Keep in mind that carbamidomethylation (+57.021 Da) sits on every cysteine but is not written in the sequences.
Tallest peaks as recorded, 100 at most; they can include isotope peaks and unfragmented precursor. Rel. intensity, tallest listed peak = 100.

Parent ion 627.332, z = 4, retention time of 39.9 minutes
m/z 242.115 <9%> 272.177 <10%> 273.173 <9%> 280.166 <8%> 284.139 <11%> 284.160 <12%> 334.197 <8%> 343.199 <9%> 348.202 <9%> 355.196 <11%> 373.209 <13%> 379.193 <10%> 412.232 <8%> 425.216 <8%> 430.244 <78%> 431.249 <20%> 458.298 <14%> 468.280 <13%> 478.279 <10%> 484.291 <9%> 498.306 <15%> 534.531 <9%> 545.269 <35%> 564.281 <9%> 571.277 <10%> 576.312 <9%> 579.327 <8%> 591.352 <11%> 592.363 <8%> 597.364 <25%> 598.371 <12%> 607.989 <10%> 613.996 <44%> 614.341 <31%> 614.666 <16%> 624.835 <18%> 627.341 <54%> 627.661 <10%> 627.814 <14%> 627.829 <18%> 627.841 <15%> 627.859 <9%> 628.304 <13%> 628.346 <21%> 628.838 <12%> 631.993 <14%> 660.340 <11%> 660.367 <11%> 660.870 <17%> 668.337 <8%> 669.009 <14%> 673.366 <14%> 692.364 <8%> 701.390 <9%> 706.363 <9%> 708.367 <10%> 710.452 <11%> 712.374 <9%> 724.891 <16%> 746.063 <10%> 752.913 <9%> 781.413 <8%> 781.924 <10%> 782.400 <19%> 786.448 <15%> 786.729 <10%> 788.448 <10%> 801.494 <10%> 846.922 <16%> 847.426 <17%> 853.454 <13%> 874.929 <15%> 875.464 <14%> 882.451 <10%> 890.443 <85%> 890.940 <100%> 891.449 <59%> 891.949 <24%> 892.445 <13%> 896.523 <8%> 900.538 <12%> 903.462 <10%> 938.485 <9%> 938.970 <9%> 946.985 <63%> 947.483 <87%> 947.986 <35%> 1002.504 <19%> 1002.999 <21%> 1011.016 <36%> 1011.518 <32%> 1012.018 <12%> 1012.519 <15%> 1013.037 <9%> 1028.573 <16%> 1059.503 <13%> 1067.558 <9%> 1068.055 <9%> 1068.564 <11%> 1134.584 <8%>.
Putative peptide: IASTLQISEDEYKEILKDPWK 99%
Explained intensity: 55%
Cleavages seen: 13 of 20
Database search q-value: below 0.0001
Precursor neutral mass: 2505.299 Da
Annotated peaks:
343.20 → internal TLQ
355.20 → b4-H2O
373.21 → b4
412.23 → y3-H2O
430.24 → y3
431.25 → y3 13C
468.28 → b5-H2O
545.27 → y4
614.34 → b6
660.37 → y10 2+
660.87 → y10 2+ 13C
673.37 → y5
724.89 → y11 2+
782.40 → y12 2+
786.45 → y6
846.92 → y13 2+
847.43 → y13 2+ 13C
890.44 → y14 2+
890.94 → y14 2+ 13C
891.45 → y14 2+ 13C2
891.95 → y14 2+ 13C3
938.49 → y15-NH3 2+
946.99 → y15 2+
947.48 → y15 2+ 13C
947.99 → y15 2+ 13C2
1002.50 → y16-NH3 2+
1003.00 → y16-NH3 2+ 13C
1011.02 → y16 2+
1011.52 → y16 2+ 13C
1012.02 → y16 2+ 13C2
1012.52 → y16 2+ 13C3
1028.57 → y8
1067.56 → y17 2+
1068.06 → y17 2+ 13C
1068.56 → y17 2+ 13C2

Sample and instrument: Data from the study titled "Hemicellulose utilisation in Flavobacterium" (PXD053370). Sample species: Flavobacterium sp. F52. Sample conditions: strain: DSM2064 (UW101); material: whole cells; medium: minimal A medium with xyloglucan. The proteins had been digested by trypsin. MS instrument: Orbitrap Fusion.